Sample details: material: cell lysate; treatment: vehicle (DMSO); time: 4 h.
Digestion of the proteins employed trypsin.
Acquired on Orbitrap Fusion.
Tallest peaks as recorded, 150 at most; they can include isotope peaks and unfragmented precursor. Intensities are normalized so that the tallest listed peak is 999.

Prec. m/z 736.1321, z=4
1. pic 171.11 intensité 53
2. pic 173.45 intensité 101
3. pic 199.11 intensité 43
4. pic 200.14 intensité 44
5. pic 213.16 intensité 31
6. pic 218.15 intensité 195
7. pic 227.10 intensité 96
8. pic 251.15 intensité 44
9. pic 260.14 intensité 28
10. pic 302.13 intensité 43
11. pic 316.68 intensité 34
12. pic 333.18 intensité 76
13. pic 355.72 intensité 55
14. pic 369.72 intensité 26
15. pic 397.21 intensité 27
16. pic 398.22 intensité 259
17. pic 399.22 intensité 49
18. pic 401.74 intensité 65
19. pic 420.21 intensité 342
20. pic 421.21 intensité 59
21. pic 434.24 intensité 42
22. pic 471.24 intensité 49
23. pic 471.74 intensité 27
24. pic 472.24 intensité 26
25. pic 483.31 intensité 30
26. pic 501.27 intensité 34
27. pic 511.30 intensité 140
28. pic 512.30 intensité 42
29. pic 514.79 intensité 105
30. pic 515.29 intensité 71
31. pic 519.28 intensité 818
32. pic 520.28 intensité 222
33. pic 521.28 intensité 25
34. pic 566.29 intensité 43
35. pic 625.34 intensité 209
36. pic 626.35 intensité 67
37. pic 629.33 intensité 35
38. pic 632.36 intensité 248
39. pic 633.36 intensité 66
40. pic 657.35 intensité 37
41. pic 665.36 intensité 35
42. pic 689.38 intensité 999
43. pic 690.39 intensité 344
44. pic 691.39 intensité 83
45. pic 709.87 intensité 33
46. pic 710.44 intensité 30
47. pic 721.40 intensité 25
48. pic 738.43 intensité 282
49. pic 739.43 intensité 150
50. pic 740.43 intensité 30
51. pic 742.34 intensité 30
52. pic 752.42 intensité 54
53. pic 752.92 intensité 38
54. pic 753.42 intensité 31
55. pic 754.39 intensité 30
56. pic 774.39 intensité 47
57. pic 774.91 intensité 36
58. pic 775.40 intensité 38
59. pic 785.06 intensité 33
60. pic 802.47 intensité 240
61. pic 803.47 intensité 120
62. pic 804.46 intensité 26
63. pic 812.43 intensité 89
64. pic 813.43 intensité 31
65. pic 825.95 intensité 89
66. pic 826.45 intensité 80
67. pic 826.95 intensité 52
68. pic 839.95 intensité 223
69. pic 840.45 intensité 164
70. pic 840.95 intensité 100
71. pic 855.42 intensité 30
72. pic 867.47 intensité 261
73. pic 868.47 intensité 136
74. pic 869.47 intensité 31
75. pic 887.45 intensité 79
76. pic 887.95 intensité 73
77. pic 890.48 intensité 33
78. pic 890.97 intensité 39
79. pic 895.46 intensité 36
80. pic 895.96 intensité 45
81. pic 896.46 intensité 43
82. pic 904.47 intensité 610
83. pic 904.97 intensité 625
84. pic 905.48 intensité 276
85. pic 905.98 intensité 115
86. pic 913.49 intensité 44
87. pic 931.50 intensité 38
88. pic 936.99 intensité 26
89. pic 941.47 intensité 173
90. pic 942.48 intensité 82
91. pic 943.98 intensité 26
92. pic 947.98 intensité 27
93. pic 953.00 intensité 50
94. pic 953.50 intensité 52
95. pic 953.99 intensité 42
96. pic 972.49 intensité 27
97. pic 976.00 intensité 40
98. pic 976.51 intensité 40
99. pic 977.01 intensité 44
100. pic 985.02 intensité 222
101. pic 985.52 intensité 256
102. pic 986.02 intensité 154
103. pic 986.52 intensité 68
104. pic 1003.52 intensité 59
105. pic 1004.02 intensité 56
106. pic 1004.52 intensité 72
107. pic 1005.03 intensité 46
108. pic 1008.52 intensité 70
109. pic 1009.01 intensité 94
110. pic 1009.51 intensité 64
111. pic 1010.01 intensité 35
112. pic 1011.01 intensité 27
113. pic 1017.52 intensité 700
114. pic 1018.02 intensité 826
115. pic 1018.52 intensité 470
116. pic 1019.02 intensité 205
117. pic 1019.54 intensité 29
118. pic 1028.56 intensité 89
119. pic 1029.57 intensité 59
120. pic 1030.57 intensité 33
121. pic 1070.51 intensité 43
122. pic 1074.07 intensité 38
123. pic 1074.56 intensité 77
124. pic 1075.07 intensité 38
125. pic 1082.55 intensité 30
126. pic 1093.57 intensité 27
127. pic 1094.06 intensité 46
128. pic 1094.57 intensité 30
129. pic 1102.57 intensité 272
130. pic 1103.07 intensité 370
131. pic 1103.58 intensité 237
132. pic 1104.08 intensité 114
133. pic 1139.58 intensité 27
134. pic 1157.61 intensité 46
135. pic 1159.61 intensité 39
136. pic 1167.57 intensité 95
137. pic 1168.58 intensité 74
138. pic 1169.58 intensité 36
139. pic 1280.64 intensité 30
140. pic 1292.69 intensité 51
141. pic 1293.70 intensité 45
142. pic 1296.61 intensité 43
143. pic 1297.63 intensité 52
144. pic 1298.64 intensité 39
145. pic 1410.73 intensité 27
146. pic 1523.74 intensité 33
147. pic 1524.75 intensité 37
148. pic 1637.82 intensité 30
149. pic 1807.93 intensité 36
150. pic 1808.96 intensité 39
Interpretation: unassigned
Observed mass: 2940.499 Da